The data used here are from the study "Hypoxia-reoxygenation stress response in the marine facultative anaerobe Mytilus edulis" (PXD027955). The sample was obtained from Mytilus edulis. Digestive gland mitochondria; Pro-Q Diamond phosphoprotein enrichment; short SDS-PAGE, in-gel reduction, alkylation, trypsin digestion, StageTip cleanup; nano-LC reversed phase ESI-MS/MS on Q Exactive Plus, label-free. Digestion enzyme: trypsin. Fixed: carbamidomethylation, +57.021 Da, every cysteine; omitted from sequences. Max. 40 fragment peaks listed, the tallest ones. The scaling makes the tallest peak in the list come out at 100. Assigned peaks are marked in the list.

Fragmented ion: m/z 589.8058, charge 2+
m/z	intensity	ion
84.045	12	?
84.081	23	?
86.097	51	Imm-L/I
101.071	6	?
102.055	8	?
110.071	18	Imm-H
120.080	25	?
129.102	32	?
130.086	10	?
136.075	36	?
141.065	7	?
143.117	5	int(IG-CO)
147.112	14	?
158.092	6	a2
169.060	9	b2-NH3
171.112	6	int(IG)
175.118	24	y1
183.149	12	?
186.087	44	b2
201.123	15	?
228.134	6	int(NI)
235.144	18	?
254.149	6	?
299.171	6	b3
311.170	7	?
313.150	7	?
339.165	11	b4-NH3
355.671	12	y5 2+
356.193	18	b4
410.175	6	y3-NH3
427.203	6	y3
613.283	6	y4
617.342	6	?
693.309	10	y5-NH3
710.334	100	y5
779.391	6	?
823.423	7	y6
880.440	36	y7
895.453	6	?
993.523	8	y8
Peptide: ANIGIPWHDR, very strong, 99%
Modified residues: none
Elemental formula: C53H79N17O14
Calculated mass: 1177.5992 Da
Mass error: -1.9 ppm
Bonds covered: 7 of 9
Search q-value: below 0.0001
Source protein: Glycogen [starch] synthase (MEDL_19582, A0A8S3RBC4)
Residues the ladder does not order: A1-N2, H8-D9